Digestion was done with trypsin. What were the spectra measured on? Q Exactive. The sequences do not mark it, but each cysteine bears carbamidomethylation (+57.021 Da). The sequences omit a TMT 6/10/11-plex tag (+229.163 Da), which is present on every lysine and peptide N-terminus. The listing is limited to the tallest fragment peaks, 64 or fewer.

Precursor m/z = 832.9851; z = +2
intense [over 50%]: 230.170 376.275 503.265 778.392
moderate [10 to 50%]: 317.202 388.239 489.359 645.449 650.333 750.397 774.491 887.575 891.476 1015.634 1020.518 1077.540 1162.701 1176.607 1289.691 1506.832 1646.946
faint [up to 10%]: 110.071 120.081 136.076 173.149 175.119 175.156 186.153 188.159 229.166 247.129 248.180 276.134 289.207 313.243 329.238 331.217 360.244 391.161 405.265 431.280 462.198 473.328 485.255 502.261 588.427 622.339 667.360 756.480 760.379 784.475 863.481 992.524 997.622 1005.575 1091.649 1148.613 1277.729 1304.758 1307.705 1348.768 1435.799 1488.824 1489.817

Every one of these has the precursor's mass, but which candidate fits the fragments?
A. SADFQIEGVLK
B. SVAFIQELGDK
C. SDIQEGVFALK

Answer: A, SADFQIEGVLK.

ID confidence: high
Annotated peaks: 120.081 imm F; 230.170 whole tag; 276.134 int. FQ; 289.207 a1; 317.202 b1; 360.244 a2; 376.275 y1; 388.239 b2; 391.161 int. DFQ; 462.198 int. ADFQ; 485.255 b3-H2O; 489.359 y2; 503.265 b3; 588.427 y3; 622.339 a4; 645.449 y4; 650.333 b4; 750.397 a5; 756.480 y5-H2O; 760.379 b5-H2O; 774.491 y5; 778.392 b5; 863.481 a6; 887.575 y6; 891.476 b6; 992.524 a7; 997.622 y7-H2O; 1015.634 y7; 1020.518 b7; 1077.540 b8; 1148.613 a9; 1162.701 y8; 1176.607 b9; 1277.729 y9; 1289.691 b10; 1348.768 y10